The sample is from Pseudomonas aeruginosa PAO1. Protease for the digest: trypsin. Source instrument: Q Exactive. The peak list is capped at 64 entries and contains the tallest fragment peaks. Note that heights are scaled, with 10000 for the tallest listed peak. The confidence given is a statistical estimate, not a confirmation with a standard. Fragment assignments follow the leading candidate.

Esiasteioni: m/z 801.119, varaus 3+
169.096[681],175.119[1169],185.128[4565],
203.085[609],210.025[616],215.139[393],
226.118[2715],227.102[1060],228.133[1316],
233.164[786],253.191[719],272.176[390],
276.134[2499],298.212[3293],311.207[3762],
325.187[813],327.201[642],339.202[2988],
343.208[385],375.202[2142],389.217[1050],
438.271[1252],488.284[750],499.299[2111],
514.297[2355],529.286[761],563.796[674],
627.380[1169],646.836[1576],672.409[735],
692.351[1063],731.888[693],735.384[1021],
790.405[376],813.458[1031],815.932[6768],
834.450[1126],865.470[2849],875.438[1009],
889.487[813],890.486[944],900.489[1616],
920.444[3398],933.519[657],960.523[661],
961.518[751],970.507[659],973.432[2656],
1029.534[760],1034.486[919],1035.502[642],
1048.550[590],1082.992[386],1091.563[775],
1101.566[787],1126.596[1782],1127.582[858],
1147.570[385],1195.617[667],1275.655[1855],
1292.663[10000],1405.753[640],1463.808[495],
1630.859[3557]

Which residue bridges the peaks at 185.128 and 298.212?
Spacing 113.084 -> leucine or isoleucine (L/I), residue mass 113.084.

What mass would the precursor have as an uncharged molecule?
The value is 2400.335 Da, the product of (m/z − 1.00728) and 3.

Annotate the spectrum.
735.384 -> y6, 834.450 -> y7 +V, 933.519 -> y8 +V, 1048.550 -> y9 +D, 1195.617 -> y10 +F, 1292.663 -> y11 +P, 646.836 -> y11²⁺, 1405.753 -> y12 +L, 731.888 -> y13²⁺ +G, 1630.859 -> y15 +PA, 815.932 -> y15²⁺, 865.470 -> y16²⁺ +V, 185.128 -> b2 +AL, 298.212 -> b3 +L, 672.409 -> b6 +FQV, 389.217 -> y3-NH3, 1275.655 -> y11-NH3, 970.507 -> y18-NH3²⁺, 169.096 -> internal-PA, 226.118 -> internal-PAG, 228.133 -> internal-QV, 276.134 -> internal-FQ, 325.187 -> internal-VPAG, 327.201 -> internal-QVV, 339.202 -> internal-PAGL, 375.202 -> internal-FQV, 488.284 -> internal-LFQV

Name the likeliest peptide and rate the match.
  ALLFQVVPAGLPFDVVNQSMKK, probability 99%

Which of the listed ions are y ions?
y6, y7, y8, y9, y10, y11, y12, y13, y15 and y16.

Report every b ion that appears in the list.
b2, b3 and b6.

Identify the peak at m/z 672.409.
m/z: 672.409 | Ion: b6 | Description: the first 6 residues (ALLFQV), charge 1+